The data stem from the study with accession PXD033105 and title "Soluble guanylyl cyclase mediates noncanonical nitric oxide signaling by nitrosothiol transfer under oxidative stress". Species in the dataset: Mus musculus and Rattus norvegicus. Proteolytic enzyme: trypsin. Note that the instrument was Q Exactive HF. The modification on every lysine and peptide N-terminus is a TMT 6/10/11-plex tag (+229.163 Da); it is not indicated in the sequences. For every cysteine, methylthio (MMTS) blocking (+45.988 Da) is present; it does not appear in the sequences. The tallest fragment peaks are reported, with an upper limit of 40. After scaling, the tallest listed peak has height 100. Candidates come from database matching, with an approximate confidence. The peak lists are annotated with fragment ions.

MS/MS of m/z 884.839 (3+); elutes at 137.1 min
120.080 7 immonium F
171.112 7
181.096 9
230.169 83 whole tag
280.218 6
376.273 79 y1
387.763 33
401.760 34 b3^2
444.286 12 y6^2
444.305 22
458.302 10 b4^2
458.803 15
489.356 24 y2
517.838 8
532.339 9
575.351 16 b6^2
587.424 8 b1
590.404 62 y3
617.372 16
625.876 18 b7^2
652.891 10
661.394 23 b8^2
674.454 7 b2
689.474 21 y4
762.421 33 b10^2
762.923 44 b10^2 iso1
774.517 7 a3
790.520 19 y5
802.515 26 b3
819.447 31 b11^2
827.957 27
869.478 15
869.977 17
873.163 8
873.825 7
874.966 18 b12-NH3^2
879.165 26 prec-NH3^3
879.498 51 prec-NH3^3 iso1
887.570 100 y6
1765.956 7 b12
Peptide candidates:
- KSQIFSTASDNQPTVTIK: very strong
Share of listed intensity explained: 79%